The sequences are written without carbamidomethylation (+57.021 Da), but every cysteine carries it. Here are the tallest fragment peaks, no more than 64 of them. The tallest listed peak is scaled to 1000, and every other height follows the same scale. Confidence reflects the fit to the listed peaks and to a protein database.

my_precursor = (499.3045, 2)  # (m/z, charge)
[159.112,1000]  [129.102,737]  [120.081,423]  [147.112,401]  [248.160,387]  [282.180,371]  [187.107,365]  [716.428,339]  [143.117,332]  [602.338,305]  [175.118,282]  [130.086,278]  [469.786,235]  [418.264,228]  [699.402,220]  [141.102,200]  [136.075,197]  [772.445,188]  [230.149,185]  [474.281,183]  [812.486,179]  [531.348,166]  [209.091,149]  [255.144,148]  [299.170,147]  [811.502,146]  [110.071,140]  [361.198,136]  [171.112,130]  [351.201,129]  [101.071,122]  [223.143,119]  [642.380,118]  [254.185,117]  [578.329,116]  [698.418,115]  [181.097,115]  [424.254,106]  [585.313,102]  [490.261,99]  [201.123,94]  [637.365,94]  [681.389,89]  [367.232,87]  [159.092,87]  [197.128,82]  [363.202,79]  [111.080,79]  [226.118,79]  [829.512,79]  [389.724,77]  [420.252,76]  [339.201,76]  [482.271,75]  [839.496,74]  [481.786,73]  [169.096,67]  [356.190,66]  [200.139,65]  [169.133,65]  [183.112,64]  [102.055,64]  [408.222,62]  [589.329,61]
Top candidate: S(-h2o)VLGQLGITK (low)
Precursor neutral mass: 996.594 Da
Peak labels: Imm-Q (101.071), y1-H2O (129.102), y1-NH3 (130.086), a2 (141.102), y1 (147.112), b2 (169.096), y2-H2O (230.149), y2 (248.160), a3 (254.185), b3 (282.180), internal LGQ (299.170), b4 (339.201), internal GQLG (356.190), y4 (418.264), y5 (531.348), b7 (637.365), y6-NH3 (642.380), y7-H2O (698.418), y7-NH3 (699.402), y7 (716.428), y8-H2O (811.502), y8-NH3 (812.486), y8 (829.512)

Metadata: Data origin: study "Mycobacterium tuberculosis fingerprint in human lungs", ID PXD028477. Organisms in this study: Homo sapiens and Mycobacterium tuberculosis H37Rv. Conditions of this sample: material: exhaled breath condensate; extract: total protein, trypsin digest. Digest: trypsin. The mass spectrometer was Q Exactive HF-X.